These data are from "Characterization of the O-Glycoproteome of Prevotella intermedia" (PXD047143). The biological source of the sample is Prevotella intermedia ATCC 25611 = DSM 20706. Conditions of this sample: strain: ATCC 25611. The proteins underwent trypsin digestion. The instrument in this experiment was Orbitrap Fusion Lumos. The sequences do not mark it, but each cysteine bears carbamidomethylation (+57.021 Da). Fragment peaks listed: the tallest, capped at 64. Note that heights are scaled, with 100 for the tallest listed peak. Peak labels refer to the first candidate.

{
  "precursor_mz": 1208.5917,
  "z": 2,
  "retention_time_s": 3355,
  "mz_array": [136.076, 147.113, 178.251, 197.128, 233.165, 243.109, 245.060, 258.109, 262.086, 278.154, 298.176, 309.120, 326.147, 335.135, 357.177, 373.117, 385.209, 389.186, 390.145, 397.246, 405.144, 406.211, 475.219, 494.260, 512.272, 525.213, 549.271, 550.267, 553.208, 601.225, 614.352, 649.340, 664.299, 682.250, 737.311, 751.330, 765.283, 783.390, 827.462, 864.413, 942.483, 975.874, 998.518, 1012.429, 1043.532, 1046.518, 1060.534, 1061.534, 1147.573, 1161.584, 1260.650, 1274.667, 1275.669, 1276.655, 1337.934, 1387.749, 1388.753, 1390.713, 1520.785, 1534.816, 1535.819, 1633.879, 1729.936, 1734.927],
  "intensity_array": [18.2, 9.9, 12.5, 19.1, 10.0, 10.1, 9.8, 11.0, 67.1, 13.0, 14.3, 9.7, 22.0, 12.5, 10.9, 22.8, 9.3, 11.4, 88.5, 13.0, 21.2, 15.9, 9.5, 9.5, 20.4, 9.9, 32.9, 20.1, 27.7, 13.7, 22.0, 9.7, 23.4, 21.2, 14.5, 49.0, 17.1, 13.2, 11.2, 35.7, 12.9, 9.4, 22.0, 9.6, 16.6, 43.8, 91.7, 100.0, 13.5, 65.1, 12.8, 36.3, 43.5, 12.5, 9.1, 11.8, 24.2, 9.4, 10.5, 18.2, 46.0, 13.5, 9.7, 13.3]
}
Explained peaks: {"y1 +K": 147.11, "y2 +M": 278.15, "y3 +Q": 406.21, "y4 +E(+14.02)": 549.27, "y5 +D": 664.30, "y6 +S": 751.33, "y7 +L": 864.41, "y9 +PV": 1060.53, "y10 +T": 1161.58, "y11 +L": 1274.67, "y12 +I": 1387.75, "y13 +F": 1534.82, "y14 +V": 1633.88, "y15 +T": 1734.93, "b2 +M(+15.99)N": 262.09, "b3 +Q": 390.15, "b4 +Y": 553.21, "b5 +E": 682.25, "y3-NH3": 389.19, "b2-NH3": 245.06, "b3-CH4SO": 326.15, "b3-NH3": 373.12, "b6-H2O": 765.28, "a4": 525.21, "PV internal": 197.13, "NQ internal": 243.11, "TPV internal": 298.18, "PVLS internal": 397.25, "PVLSD internal": 512.27, "imm Y": 136.08, "y9 iso1": 1061.53, "y11 iso1": 1275.67}
Proposed peptide: M(+15.99)NQYETVFILTPVLSDE(+14.02)QMK
Reliability: fairly high, 90%
Modified residues: oxidation on M1 and methylation on E17 | Precursor mass error: -0.6 ppm | Intensity explained: 67% | Bonds covered: 17 of 19 | Protein: Small ribosomal subunit protein bS6 (rpsF, A0A0H5BL28) | Residues: 1-20 | Species: Prevotella intermedia | Order not shown by the fragments: M1-N2, P12-V13